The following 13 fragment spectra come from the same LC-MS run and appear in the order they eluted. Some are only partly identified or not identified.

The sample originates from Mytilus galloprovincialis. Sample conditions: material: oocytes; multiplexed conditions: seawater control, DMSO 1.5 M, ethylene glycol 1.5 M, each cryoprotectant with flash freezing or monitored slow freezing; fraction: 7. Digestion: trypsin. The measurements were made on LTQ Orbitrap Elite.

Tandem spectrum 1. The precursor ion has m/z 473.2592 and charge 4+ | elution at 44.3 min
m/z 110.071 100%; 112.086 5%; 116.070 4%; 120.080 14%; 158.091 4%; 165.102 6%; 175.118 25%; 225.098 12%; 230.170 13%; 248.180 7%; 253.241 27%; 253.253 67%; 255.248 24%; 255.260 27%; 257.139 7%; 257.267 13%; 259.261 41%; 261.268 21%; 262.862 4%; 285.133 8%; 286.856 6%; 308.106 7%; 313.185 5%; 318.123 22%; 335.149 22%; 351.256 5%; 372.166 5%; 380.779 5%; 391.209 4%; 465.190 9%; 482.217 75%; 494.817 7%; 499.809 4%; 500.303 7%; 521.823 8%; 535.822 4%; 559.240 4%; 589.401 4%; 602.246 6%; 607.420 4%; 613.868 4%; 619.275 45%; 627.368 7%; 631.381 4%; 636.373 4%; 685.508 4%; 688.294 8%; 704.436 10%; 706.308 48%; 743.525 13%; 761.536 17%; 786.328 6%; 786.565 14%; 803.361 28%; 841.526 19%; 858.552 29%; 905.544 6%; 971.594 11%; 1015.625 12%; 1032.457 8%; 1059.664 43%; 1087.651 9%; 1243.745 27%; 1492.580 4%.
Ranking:
* (tmt)-K(tmt)RN(deam)GTAPSHFC(cam)R | 99%
Elemental formula: C75[13C]8H134N24[15N]2O22S
Precursor error: -1.0 ppm
Protein match: Small ribosomal subunit protein eS19 (MGAL_10B044516, A0A8B6HL62)
Assigned peaks:
| m/z | ion |
|---|---|
| 110.071 | imm. H |
| 112.086 | imm. R-NH3 |
| 120.080 | imm. F |
| 158.091 | y1-NH3 |
| 175.118 | y1 |
| 225.098 | int SH |
| 230.170 | tag ion |
| 257.139 | int HF-CO |
| 285.133 | int HF |
| 286.856 | b3+++ |
| 308.106 | int FC(cam) |
| 318.123 | y2-NH3 |
| 335.149 | y2 |
| 372.166 | int SHF |
| 465.190 | y3-NH3 |
| 482.217 | y3 |
| 499.809 | b5-H2O++ |
| 500.303 | b5-NH3++ |
| 535.822 | b6-NH3++ |
| 602.246 | y4-NH3 |
| 619.275 | y4 |
| 627.368 | b8-H2O++ |
| 636.373 | b8++ |
| 688.294 | y5-H2O |
| 706.308 | y5 |
| 743.525 | b2 |
| 786.328 | y6-NH3 |
| 803.361 | y6 |
| 841.526 | b3-NH3 |
| 858.552 | b3 |
| 1032.457 | y9 |
| 1059.664 | a6 |
| 1087.651 | b6 |

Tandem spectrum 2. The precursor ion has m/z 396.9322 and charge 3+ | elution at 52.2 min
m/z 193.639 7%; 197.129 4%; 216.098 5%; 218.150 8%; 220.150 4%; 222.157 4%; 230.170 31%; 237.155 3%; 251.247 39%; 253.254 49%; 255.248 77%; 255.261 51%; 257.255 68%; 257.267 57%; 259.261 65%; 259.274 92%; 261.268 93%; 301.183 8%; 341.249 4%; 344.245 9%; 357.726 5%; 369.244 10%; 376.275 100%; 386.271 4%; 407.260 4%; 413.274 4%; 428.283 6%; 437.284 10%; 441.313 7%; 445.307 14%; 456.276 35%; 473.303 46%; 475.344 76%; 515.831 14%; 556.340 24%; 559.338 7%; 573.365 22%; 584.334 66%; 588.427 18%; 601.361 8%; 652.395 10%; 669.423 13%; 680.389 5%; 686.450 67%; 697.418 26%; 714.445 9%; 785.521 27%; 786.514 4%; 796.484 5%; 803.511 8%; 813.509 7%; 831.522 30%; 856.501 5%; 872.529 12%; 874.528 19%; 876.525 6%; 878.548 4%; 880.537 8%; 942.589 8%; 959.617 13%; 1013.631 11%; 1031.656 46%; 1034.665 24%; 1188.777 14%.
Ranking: no peptide assigned

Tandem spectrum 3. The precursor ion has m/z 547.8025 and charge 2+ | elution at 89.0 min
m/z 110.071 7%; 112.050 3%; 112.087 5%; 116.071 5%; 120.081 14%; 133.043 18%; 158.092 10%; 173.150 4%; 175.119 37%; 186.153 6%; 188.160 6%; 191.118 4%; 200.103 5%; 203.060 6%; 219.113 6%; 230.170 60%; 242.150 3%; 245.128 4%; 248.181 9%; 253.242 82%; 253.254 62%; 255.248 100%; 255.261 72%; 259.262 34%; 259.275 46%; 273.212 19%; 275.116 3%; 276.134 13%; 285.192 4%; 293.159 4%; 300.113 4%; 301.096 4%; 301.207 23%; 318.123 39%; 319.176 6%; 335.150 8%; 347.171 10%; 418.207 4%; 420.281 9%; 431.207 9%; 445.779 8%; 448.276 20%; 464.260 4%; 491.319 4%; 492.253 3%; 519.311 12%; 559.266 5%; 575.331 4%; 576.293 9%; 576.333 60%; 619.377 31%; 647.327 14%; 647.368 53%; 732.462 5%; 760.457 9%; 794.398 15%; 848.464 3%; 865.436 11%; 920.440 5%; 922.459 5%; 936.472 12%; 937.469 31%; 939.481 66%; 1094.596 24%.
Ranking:
* (tmt)-AFAGALC(cam)R | 99%
Elemental formula: C45[13C]4H80N13[15N]O12S
Precursor error: -0.1 ppm
Protein match: Epimerase family protein SDR39U1 (MGAL_10B027931, A0A8B6BJ87)
Assigned peaks:
| m/z | ion |
|---|---|
| 112.087 | imm. R-NH3 |
| 120.081 | imm. F |
| 133.043 | imm. C(cam) |
| 158.092 | y1-NH3 |
| 175.119 | y1 |
| 200.103 | int AGA |
| 230.170 | tag ion |
| 242.150 | int GAL |
| 273.212 | a1 |
| 276.134 | int FAG |
| 301.207 | b1 |
| 318.123 | y2-NH3 |
| 335.150 | y2 |
| 347.171 | int FAGA |
| 420.281 | a2 |
| 431.207 | y3-NH3 |
| 448.276 | b2 |
| 491.319 | a3 |
| 519.311 | b3 |
| 559.266 | y5-NH3 |
| 576.293 | y5 |
| 576.333 | b4 |
| 619.377 | a5 |
| 647.327 | y6 |
| 647.368 | b5 |
| 732.462 | a6 |
| 760.457 | b6 |
| 794.398 | y7 |
| 1094.596 | precursor |

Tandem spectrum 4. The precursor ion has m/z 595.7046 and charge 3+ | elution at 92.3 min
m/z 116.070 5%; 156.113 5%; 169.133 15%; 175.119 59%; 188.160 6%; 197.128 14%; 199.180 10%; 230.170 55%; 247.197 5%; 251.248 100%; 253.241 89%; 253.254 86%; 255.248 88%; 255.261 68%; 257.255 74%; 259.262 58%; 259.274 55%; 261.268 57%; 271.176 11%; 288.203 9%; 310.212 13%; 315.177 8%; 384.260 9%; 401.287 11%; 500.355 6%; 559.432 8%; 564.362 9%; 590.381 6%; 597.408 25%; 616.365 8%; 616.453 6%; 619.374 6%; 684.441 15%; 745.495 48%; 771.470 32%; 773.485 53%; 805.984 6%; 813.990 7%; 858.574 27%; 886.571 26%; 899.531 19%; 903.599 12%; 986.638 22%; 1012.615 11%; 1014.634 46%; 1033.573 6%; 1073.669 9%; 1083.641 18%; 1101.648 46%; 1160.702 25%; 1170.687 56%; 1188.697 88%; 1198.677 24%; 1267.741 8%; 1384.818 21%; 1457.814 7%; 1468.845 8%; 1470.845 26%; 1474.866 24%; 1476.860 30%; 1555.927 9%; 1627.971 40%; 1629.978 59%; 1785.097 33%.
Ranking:
* (tmt)-K(tmt)GELQSSPVLIR | 99%
Elemental formula: C74[13C]8H143N19[15N]2O22
Precursor error: -0.3 ppm
Assigned peaks:
| m/z | ion |
|---|---|
| 175.119 | y1 |
| 230.170 | tag ion |
| 271.176 | y2-NH3 |
| 288.203 | y2 |
| 310.212 | int PVL |
| 384.260 | y3-NH3 |
| 401.287 | y3 |
| 500.355 | y4 |
| 559.432 | a1 |
| 597.408 | y5 |
| 616.453 | a2 |
| 684.441 | y6 |
| 745.495 | a3 |
| 771.470 | y7 |
| 773.485 | b3 |
| 886.571 | b4 |
| 899.531 | y8 |
| 986.638 | a5 |
| 1012.615 | y9 |
| 1014.634 | b5 |
| 1160.702 | a7 |
| 1170.687 | b7-H2O |
| 1188.697 | b7 |
| 1198.677 | y11 |
| 1267.741 | b8-H2O |
| 1384.818 | b9 |
| 1785.097 | precursor |

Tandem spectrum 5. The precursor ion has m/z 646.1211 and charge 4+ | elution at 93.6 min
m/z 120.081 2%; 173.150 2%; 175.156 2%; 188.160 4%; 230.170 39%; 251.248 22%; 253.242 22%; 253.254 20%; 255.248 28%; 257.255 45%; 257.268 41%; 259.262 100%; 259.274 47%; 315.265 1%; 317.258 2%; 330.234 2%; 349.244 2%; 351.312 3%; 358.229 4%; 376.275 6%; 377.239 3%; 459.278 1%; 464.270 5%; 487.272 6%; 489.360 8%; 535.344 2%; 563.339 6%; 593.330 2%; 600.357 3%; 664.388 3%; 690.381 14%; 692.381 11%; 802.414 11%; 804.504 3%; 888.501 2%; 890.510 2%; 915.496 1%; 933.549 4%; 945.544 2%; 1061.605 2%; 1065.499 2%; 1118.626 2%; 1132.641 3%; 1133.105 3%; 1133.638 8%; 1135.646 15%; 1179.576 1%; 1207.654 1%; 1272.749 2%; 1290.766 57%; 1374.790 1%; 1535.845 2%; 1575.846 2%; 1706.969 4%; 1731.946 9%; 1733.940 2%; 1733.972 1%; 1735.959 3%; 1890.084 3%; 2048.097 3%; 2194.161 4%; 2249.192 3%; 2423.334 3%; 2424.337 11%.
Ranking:
* (tmt)-FSVEPVK(tmt)EC(cam)K(tmt)PGC(cam)K(tmt) | 90%
Elemental formula: C104[13C]16H197N23[15N]4O30S2
Precursor error: -1.0 ppm
Protein match: Vitellogenin (MGAL_10B083961, A0A8B6F3S5)
Assigned peaks:
| m/z | ion |
|---|---|
| 120.081 | imm. F |
| 230.170 | tag ion |
| 349.244 | a1 |
| 376.275 | y1 |
| 377.239 | b1 |
| 464.270 | b2 |
| 535.344 | a3 |
| 563.339 | b3 |
| 593.330 | y3 |
| 664.388 | a4 |
| 690.381 | y4 |
| 692.381 | b4 |
| 888.501 | b6 |
| 945.544 | y10++ |
| 1374.790 | b8 |
| 1890.084 | y10 |

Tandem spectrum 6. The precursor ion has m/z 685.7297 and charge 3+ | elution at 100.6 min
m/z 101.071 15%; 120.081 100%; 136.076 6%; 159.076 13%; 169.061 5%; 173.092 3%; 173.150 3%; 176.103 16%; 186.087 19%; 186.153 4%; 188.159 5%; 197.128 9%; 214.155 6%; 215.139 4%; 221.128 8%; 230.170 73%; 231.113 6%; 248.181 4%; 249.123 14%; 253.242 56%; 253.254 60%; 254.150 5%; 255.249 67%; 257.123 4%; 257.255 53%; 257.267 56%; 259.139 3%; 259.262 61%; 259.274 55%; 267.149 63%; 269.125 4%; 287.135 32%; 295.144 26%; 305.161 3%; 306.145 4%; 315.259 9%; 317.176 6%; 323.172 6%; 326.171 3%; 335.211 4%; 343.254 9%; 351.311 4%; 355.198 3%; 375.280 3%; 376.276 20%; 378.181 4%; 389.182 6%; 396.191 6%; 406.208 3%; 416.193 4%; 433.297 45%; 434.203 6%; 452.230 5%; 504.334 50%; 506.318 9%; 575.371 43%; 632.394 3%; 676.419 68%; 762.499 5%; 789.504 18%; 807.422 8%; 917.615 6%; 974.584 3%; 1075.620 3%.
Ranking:
* (tmt)-LYWDQSNPSK(tmt)K(tmt) via the M+2 peak | 55%
* another sequence or form | 45%
Assigned peaks:
| m/z | ion |
|---|---|
| 101.071 | imm. Q |
| 136.076 | imm. Y |
| 230.170 | tag ion |
| 315.259 | a1 |
| 343.254 | b1 |
| 376.276 | y1 |
| 506.318 | b2 |
| 807.422 | b4 |
| 917.615 | y4 |

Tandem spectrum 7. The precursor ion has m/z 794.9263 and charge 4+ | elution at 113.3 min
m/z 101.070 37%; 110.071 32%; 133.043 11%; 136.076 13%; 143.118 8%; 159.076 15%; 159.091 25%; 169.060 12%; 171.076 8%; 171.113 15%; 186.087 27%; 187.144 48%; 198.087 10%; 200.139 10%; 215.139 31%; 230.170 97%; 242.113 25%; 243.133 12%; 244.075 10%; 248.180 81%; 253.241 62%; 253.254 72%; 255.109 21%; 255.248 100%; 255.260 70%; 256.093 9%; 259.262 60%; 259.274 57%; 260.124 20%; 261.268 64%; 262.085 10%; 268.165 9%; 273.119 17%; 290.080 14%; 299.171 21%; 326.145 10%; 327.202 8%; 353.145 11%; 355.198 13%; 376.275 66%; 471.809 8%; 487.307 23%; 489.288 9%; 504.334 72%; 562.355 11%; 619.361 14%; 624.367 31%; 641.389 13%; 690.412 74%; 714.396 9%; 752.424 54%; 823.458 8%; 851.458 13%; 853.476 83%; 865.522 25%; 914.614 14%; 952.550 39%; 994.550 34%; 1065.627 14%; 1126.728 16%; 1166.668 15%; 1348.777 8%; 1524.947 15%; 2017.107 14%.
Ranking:
* (tmt)-IGQSATLEC(cam)TVTASPQHTIVYWQK(tmt) | 90%
Elemental formula: C136[13C]8H228N34[15N]2O42S
Precursor error: +0.6 ppm
Protein match: Hemicentin (MGAL_10B047027, A0A8B6FU41)
Assigned peaks:
| m/z | ion |
|---|---|
| 101.070 | imm. Q |
| 110.071 | imm. H |
| 133.043 | imm. C(cam) |
| 136.076 | imm. Y |
| 159.091 | imm. W |
| 230.170 | tag ion |
| 242.113 | int SAT-H2O |
| 255.109 | int GQS-H2O |
| 260.124 | int SAT |
| 273.119 | int GQS |
| 376.275 | y1 |
| 487.307 | y2-NH3 |
| 504.334 | y2 |
| 690.412 | y3 |
| 853.476 | y4 |
| 952.550 | y5 |
| 994.550 | y15++ |
| 1065.627 | y6 |
| 1166.668 | y7 |

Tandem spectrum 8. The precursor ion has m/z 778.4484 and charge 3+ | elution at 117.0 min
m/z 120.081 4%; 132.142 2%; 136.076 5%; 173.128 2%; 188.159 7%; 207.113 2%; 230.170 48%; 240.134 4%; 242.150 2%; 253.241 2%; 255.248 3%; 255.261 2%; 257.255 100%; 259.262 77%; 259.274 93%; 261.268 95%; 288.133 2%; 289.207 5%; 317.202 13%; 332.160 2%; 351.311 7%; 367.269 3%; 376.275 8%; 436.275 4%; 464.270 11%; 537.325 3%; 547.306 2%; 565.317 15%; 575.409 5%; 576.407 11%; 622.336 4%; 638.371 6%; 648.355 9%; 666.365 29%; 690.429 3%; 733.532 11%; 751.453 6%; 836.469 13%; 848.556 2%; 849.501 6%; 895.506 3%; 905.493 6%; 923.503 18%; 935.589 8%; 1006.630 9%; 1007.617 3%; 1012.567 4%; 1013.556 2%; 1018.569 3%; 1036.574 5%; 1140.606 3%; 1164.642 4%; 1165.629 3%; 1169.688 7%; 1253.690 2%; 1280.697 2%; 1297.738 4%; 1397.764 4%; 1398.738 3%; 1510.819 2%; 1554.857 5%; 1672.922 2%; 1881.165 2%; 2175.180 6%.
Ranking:
* (tmt)-SFTTIGSLQYASDK(tmt)K(tmt) | 75%
* another sequence or form | 25%
Assigned peaks:
| m/z | ion |
|---|---|
| 120.081 | imm. F |
| 136.076 | imm. Y |
| 230.170 | tag ion |
| 289.207 | a1 |
| 317.202 | b1 |
| 367.269 | y2++ |
| 376.275 | y1 |
| 436.275 | a2 |
| 464.270 | b2 |
| 537.325 | a3 |
| 547.306 | b3-H2O |
| 565.317 | b3 |
| 638.371 | a4 |
| 648.355 | b4-H2O |
| 666.365 | b4 |
| 733.532 | y2 |
| 836.469 | b6 |
| 848.556 | y3 |
| 895.506 | a7 |
| 905.493 | b7-H2O |
| 923.503 | b7 |
| 935.589 | y4 |
| 1006.630 | y5 |
| 1018.569 | b8-H2O |
| 1164.642 | b9 |
| 1169.688 | y6 |
| 1297.738 | y7 |
| 1398.738 | b11 |

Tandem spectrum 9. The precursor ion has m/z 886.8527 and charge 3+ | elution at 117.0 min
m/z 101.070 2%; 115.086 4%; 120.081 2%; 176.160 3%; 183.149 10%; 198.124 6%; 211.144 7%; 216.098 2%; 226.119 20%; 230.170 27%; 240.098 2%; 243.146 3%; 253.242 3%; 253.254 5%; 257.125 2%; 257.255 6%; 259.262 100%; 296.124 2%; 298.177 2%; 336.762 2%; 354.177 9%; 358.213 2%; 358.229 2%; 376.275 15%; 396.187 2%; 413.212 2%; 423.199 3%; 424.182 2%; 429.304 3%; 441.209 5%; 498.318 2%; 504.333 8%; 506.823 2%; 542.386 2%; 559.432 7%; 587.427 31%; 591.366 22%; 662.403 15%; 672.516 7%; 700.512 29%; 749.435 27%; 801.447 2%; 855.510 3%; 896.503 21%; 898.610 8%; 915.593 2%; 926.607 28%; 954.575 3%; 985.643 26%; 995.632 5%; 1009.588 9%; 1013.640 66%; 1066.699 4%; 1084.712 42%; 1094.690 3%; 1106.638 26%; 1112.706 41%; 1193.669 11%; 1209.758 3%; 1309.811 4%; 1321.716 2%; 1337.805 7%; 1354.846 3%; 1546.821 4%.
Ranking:
* (tmt)-K(tmt)LPESVPQQSPLFSASQK(tmt) | 99%
Elemental formula: C112[13C]12H203N26[15N]3O34
Precursor error: +0.1 ppm
Protein match: Vitellogenin (MGAL_10B083961, A0A8B6F3S5)
Assigned peaks:
| m/z | ion |
|---|---|
| 101.070 | imm. Q |
| 120.081 | imm. F |
| 183.149 | int LP-CO |
| 198.124 | int PQ-CO |
| 211.144 | int LP |
| 216.098 | int QS |
| 226.119 | int PQ |
| 230.170 | tag ion |
| 257.125 | int QQ |
| 298.177 | int SPL |
| 354.177 | int PQQ |
| 358.213 | int PLF |
| 376.275 | y1 |
| 441.209 | int PQQS |
| 498.318 | b5-H2O++ |
| 504.333 | y2 |
| 559.432 | a1 |
| 587.427 | b1 |
| 591.366 | y3 |
| 662.403 | y4 |
| 672.516 | a2 |
| 700.512 | b2 |
| 749.435 | y5 |
| 896.503 | y6 |
| 898.610 | a4 |
| 926.607 | b4 |
| 985.643 | a5 |
| 995.632 | b5-H2O |
| 1009.588 | y7 |
| 1013.640 | b5 |
| 1084.712 | a6 |
| 1094.690 | b6-H2O |
| 1106.638 | y8 |
| 1112.706 | b6 |
| 1193.669 | y9 |
| 1209.758 | b7 |

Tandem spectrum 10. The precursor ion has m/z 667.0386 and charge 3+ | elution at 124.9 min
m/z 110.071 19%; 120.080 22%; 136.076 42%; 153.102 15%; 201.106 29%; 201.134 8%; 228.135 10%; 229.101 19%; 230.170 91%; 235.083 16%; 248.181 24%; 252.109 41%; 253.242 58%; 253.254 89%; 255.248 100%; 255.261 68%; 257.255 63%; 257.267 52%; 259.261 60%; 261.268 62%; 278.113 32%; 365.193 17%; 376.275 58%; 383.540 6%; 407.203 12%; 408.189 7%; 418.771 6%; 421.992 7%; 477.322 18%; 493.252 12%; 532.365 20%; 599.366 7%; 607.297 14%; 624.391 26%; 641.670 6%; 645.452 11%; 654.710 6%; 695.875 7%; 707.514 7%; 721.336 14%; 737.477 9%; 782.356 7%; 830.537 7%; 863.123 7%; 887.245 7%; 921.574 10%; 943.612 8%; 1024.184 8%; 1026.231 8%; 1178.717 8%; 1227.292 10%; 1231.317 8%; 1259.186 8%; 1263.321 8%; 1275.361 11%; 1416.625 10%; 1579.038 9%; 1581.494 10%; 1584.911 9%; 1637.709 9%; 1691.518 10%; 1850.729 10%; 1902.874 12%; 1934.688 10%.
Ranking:
* NHIQNNITVPMIFTK(tmt) | 99%
Elemental formula: C87[13C]4H148N23[15N]O24S
Precursor error: +0.8 ppm
Protein match: Very long-chain fatty acid transport protein (MGAL_10B004776, A0A8B6EA75)
Assigned peaks:
| m/z | ion |
|---|---|
| 110.071 | imm. H |
| 120.080 | imm. F |
| 230.170 | tag ion |
| 235.083 | b2-NH3 |
| 252.109 | b2 |
| 365.193 | b3 |
| 376.275 | y1 |
| 477.322 | y2 |
| 493.252 | b4 |
| 607.297 | b5 |
| 624.391 | y3 |
| 721.336 | b6 |
| 737.477 | y4 |

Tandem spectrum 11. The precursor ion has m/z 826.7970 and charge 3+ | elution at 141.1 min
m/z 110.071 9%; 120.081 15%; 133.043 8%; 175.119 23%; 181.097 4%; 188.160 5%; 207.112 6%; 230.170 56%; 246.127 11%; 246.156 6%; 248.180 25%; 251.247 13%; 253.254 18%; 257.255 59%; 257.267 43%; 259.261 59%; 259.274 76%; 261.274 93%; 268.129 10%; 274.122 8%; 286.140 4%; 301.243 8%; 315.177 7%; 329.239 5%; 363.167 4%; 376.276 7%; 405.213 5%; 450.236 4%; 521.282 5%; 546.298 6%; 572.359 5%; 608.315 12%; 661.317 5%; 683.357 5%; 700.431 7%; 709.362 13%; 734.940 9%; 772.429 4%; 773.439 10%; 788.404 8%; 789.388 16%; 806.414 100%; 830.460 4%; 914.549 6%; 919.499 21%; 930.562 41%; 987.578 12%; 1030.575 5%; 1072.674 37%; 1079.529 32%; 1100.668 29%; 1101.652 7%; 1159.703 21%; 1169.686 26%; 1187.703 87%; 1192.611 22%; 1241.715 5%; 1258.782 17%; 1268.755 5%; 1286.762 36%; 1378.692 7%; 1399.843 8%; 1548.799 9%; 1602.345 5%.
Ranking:
* (tmt)-VK(tmt)EDGLSVIC(cam)IPTSFQAR | 75%
* another sequence or form | 25%
Assigned peaks:
| m/z | ion |
|---|---|
| 120.081 | imm. F |
| 133.043 | imm. C(cam) |
| 175.119 | y1 |
| 230.170 | tag ion |
| 246.127 | int IC(cam)-CO |
| 246.156 | y2 |
| 274.122 | int IC(cam) |
| 286.140 | int DGL |
| 301.243 | a1 |
| 329.239 | b1 |
| 363.167 | int SFQ |
| 521.282 | y4 |
| 608.315 | y5 |
| 700.431 | b9++ |
| 709.362 | y6 |
| 788.404 | y7-H2O |
| 789.388 | y7-NH3 |
| 806.414 | y7 |
| 919.499 | y8 |
| 930.562 | b4 |
| 987.578 | b5 |
| 1072.674 | a6 |
| 1079.529 | y9 |
| 1100.668 | b6 |
| 1159.703 | a7 |
| 1169.686 | b7-H2O |
| 1187.703 | b7 |
| 1192.611 | y10 |
| 1258.782 | a8 |
| 1268.755 | b8-H2O |
| 1286.762 | b8 |
| 1399.843 | b9 |

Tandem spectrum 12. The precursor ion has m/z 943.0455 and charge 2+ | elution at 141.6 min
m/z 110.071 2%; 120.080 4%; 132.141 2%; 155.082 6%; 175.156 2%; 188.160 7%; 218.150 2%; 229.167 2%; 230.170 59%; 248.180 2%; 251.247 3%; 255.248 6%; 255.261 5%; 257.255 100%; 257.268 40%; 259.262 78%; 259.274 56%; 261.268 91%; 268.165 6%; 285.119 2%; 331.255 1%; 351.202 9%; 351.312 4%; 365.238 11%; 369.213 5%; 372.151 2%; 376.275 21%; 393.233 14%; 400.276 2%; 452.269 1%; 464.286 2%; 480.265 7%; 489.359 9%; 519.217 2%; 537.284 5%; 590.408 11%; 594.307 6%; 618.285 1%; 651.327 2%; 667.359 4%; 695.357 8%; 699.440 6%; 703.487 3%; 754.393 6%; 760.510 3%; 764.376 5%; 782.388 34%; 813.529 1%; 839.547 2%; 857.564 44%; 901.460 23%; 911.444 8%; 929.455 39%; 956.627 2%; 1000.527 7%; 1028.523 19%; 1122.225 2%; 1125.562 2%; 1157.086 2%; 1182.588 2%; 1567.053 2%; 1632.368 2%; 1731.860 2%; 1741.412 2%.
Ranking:
* (tmt)-YSGGTSFVPGLTIK(tmt) | 75%
* another sequence or form | 25%
Assigned peaks:
| m/z | ion |
|---|---|
| 120.080 | imm. F |
| 230.170 | tag ion |
| 268.165 | int PGL |
| 365.238 | a1 |
| 369.213 | int PGLT |
| 376.275 | y1 |
| 393.233 | b1 |
| 452.269 | a2 |
| 480.265 | b2 |
| 489.359 | y2 |
| 537.284 | b3 |
| 590.408 | y3 |
| 594.307 | b4 |
| 667.359 | a5 |
| 695.357 | b5 |
| 703.487 | y4 |
| 754.393 | a6 |
| 760.510 | y5 |
| 764.376 | b6-H2O |
| 782.388 | b6 |
| 839.547 | y6-H2O |
| 857.564 | y6 |
| 901.460 | a7 |
| 911.444 | b7-H2O |
| 929.455 | b7 |
| 956.627 | y7 |
| 1000.527 | a8 |
| 1028.523 | b8 |
| 1182.588 | b10 |

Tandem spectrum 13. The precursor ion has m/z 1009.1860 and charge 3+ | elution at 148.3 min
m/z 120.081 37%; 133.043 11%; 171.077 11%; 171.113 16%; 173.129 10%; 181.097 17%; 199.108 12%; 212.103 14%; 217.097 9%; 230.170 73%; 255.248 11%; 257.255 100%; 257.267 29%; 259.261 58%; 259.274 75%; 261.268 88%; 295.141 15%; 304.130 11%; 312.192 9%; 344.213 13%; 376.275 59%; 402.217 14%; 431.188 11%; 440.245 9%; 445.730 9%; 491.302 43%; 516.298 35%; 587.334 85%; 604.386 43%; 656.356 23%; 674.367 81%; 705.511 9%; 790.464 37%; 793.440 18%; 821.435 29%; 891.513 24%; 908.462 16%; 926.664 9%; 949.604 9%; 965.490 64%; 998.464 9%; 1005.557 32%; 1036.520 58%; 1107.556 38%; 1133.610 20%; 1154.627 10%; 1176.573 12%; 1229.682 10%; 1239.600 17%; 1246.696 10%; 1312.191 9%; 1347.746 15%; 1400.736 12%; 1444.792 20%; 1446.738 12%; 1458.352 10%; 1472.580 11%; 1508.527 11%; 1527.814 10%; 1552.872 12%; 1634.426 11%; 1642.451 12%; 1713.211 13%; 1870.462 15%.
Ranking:
* (tmt)-NTAASFSGAAC(cam)TVNPTLQNTWLDK(tmt) | 75%
* another sequence or form | 25%
Assigned peaks:
| m/z | ion |
|---|---|
| 120.081 | imm. F |
| 133.043 | imm. C(cam) |
| 171.113 | int PT-CO |
| 181.097 | int PT-H2O |
| 199.108 | int PT |
| 212.103 | int NP |
| 230.170 | tag ion |
| 312.192 | int PTL |
| 344.213 | b1 |
| 376.275 | y1 |
| 491.302 | y2 |
| 516.298 | b3 |
| 587.334 | b4 |
| 604.386 | y3 |
| 656.356 | b5-H2O |
| 674.367 | b5 |
| 790.464 | y4 |
| 793.440 | a6 |
| 821.435 | b6 |
| 891.513 | y5 |
| 908.462 | b7 |
| 965.490 | b8 |
| 1005.557 | y6 |
| 1036.520 | b9 |
| 1107.556 | b10 |
| 1133.610 | y7 |
| 1229.682 | y8-NH3 |
| 1246.696 | y8 |
| 1347.746 | y9 |
| 1444.792 | y10 |